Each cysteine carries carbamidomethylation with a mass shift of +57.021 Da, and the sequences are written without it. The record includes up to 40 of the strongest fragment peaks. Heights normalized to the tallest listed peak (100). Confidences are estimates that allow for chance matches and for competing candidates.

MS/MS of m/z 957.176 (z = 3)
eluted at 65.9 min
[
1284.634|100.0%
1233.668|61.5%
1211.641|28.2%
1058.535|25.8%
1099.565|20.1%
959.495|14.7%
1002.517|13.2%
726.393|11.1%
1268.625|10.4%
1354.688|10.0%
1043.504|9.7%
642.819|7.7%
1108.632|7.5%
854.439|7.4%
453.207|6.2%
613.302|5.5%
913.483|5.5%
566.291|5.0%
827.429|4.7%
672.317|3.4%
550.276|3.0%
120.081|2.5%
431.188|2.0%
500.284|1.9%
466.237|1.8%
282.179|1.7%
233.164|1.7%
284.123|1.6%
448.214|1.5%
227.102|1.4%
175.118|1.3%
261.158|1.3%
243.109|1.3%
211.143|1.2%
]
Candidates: {"IFPALFALHYEGLLPEGFQIFGYAR": "very likely"}
Modifications: none
Explained intensity: 46%
Protein match: Glucose-6-phosphate 1-dehydrogenase (PPAR00522_LOCUS2316, A0A7S0UPM6)
Neutral mass: 2868.506 Da
Order not fixed by the main ion series: I1-F2, P3-L14, P15-E16, G17-F18, G22-A24
Annotation:
* 175.118 = y1
* 466.237 = y4
* 613.302 = y5
* 726.393 = y6
* 854.439 = y7
* 1058.535 = y9
* 1284.634 = y11
* 642.819 = y11++
* 261.158 = b2
* 233.164 = a2
* 211.143 = int(LP)
* 227.102 = int(PE)
* 282.179 = int(PAL)
* 284.123 = int(PEG)
* 431.188 = int(PEGF)
* 500.284 = int(PALFA)
* 120.081 = immonium F

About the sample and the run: The sample analysed here came from Polytomella sp. SAG 198.80. Sample conditions: strain: SAG 198.80; material: cells; medium: HBP medium with butyrate (1 gC/L); time: exponential growth phase. Enzymatic digestion was performed using trypsin. The experiment used Q Exactive HF as its mass spectrometer.